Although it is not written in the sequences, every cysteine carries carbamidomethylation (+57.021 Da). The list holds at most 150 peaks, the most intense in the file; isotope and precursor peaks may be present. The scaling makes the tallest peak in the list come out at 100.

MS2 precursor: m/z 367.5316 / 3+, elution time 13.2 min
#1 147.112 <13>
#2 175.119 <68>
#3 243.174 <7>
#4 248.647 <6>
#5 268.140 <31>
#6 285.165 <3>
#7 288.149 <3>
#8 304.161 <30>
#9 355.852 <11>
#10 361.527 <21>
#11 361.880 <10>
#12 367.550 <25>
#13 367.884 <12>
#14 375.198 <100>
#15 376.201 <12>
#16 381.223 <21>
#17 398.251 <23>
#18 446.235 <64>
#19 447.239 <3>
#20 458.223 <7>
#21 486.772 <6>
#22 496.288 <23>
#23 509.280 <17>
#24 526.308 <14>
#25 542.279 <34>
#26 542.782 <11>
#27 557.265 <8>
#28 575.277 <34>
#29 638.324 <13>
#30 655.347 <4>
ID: QRLQEAAER (prob. 99%)
Precursor error: -0.4 ppm; Share of listed intensity explained: 73%; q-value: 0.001; Measured neutral mass: 1099.573 Da; Residues whose order the peaks leave open: Q1-R2
Fragment assignments: 175.119 -> y1 | 304.161 -> y2 | 375.198 -> y3 | 446.235 -> y4 | 575.277 -> y5 | 285.165 -> b2 | 398.251 -> b3 | 526.308 -> b4 | 655.347 -> b5 | 557.265 -> y5-18 | 268.140 -> b2-17 | 381.223 -> b3-17 | 509.280 -> b4-17 | 638.324 -> b5-17 | 361.527 -> prec-18^3 | 376.201 -> y3 13C | 447.239 -> y4 13C

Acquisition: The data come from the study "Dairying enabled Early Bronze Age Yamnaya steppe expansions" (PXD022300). Recorded for this sample: organism: Homo sapiens; material: dental calculus (ancient). Enzymatic digestion was performed using trypsin. The spectra were recorded on Q Exactive HF.